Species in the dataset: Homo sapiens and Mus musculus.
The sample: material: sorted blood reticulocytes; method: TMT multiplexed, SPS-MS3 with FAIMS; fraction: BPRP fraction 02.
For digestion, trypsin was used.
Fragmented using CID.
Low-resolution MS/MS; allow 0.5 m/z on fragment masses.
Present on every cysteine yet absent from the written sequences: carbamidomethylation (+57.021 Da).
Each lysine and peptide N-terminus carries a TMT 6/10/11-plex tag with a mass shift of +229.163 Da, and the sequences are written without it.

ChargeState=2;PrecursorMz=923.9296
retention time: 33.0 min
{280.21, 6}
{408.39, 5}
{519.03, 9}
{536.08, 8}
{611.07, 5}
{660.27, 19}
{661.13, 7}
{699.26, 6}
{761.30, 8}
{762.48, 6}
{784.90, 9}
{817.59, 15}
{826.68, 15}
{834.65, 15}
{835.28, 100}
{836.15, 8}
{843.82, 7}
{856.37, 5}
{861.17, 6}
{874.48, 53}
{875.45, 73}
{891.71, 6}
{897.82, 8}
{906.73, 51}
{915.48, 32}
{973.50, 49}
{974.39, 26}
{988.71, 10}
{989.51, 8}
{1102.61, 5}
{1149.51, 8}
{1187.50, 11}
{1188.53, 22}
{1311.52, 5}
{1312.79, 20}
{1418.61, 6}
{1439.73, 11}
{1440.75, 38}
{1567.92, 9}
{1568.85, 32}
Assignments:
280.21  y2 +TC
408.39  y3 +Q
536.08  y4 +Q
699.26  y5 +Y
973.50  y7 +NC
1187.50  y9 +TI
660.27  b4
761.30  b5 +T
874.48  b6 +I
988.71  b7 +N
1311.52  b9 +CY
1439.73  b10 +Q
1567.92  b11 +Q
519.03  y4-NH3
856.37  b6-H2O
661.13  b4+i
974.39  y7+i
989.51  b7+i
Putative IDs: {"LSTETINCYQQTC": 0.99}
Modified residues: only the fixed ones
Molecular formula: C73[13C]4H124N19[15N]O28S2
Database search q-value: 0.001
Measured neutral mass: 1845.845 Da
Termini: one end was not made by the enzyme